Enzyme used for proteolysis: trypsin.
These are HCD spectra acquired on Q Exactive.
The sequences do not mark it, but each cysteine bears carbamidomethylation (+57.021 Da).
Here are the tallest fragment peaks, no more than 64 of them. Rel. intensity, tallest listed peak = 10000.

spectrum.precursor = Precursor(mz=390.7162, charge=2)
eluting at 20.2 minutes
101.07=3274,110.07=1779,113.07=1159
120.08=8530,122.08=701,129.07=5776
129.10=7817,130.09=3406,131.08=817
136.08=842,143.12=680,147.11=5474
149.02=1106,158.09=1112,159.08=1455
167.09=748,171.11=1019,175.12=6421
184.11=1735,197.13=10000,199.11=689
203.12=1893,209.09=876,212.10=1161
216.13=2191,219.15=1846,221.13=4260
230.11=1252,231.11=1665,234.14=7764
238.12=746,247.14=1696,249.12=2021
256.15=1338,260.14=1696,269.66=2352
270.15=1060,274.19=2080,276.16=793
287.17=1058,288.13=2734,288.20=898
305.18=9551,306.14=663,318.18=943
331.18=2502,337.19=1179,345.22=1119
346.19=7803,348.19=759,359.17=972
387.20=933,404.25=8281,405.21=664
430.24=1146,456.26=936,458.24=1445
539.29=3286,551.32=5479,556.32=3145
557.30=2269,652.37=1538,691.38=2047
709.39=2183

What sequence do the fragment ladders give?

Taking the precursor at m/z 390.7162 with its charge of 2+, we get a neutral mass of 779.418 Da.

With water plus a proton (19.018) as the starting point, the y ladder from the C-terminus reads:
y1 147.11: +128.09 = K
y2 234.14: +87.03 = S
y3 305.18: +71.04 = A
y4 404.25: +99.07 = V
y5 551.32: +147.07 = F
y6 652.37: +101.05 = T
y7 709.39: +57.02 = G
From the final y ion to the full peptide (MH+): 71.04 = A

b series | from N-terminus | start H+ (1.007):
b? 129.07: +128.06 = a gap, perhaps Q, or A + G
b? 230.11: +101.04 = T

AGTFVASK, calculated mass 779.418 Da, is the peptide that was matched.

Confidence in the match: almost certain, 99%
Fragment assignments: 101.07 is a2; 120.08 is imm(F); 129.07 is b2; 129.10 is y1-18; 130.09 is y1-17; 131.08 is GT-28 internal; 143.12 is VA-28 internal; 147.11 is y1; 159.08 is GT internal; 171.11 is VA internal; 212.10 is b3-18; 216.13 is y2-18; 219.15 is FV-28 internal; 221.13 is TF-28 internal; 230.11 is b3; 231.11 is TF-18 internal; 234.14 is y2; 247.14 is FV internal; 249.12 is TF internal; 276.16 is y5^2; 287.17 is y3-18; 288.13 is GTF-18 internal; 305.18 is y3; 306.14 is GTF internal; 318.18 is FVA internal; 346.19 is y7-18^2; 348.19 is TFV internal; 359.17 is b4-18; 404.25 is y4; 405.21 is GTFV internal; 458.24 is b5-18; 551.32 is y5; 652.37 is y6; 691.38 is y7-18; 709.39 is y7